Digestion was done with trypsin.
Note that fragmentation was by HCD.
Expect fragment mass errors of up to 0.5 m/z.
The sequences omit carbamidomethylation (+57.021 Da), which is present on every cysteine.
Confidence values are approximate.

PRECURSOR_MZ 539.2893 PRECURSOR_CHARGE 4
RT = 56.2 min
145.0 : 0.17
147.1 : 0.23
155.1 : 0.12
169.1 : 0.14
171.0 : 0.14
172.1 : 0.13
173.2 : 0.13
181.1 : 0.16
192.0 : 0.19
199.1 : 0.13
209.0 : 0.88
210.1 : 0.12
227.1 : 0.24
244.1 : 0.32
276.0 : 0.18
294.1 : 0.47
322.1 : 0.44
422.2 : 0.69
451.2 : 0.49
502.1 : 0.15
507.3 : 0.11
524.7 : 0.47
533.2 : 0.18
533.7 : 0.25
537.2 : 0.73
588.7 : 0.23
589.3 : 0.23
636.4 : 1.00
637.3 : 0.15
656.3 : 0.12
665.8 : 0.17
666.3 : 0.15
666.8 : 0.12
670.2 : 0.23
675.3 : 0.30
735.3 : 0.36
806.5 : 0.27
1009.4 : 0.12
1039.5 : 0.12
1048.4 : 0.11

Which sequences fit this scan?
AHLGKPAPEFQATAVVDGAFK (almost certain)

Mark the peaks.
147.1 -> y1, 294.1 -> y2, 422.2 -> y4, 537.2 -> y5, 636.4 -> y6, 735.3 -> y7, 209.0 -> b2, 322.1 -> b3, 507.3 -> b5, 675.3 -> b7, 451.2 -> b9 2+, 1048.4 -> b10, 524.7 -> b10 2+, 588.7 -> b11 2+, 670.2 -> b20 3+, 276.0 -> y2-H2O, 665.8 -> b13-H2O 2+, 181.1 -> a2, 637.3 -> y6 isotope

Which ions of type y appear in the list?
y1, y2, y4, y5, y6 and y7.